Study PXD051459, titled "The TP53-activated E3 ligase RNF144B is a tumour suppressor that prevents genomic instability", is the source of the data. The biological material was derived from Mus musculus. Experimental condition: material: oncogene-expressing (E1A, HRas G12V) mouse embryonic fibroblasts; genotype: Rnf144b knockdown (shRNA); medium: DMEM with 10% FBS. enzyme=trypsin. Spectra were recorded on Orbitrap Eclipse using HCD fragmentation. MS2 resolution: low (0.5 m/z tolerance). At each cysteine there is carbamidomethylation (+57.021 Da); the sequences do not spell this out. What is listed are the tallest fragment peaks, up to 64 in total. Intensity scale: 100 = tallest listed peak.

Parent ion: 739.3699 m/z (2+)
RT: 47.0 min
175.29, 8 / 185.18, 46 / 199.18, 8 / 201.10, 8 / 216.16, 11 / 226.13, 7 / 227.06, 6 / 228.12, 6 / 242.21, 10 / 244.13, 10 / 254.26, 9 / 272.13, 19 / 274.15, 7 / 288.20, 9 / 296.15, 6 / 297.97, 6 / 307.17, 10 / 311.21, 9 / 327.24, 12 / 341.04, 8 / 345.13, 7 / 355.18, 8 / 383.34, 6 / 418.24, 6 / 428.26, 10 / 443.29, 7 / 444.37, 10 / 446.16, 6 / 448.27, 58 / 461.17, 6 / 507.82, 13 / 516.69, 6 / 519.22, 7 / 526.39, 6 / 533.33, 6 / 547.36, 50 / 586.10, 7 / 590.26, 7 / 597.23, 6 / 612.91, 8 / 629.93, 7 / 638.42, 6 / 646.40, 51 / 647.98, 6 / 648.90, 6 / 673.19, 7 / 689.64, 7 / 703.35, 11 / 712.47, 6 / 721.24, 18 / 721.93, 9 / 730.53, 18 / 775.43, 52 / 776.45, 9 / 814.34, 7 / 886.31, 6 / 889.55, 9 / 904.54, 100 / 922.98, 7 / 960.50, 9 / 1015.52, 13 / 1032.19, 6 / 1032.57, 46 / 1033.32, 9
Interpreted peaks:
| m/z | ion |
|---|---|
| 175.29 | y1+ |
| 288.20 | y2+ |
| 448.27 | y3+ |
| 547.36 | y4+ |
| 646.40 | y5+ |
| 775.43 | y6+ |
| 904.54 | y7+ |
| 1032.57 | y8+ |
| 185.18 | b2+ |
| 272.13 | b3+ |
| 446.16 | b5+ |
| 703.35 | b7+ |
| 1015.52 | y8-NH3+ |
| 507.82 | y8-H2O++ |
| 254.26 | b3-H2O+ |
| 428.26 | b5-H2O+ |
| 814.34 | b8-H2O+ |
| 244.13 | a3+ |
| 418.24 | a5+ |
| 730.53 | precursor-H2O++ |
| 776.45 | y6+ isotope |
Likeliest peptide: ALSSSQEEVVCLR
Confidence: firm, 99%
Elemental formula: C60H104N18O23S
Precursor error: +0.7 ppm
Share of listed intensity explained: 63%
Backbone bonds with an ion: 10 of 12
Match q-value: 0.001
Observed mass: 1476.725 Da
Peptide ends: one end was not made by the enzyme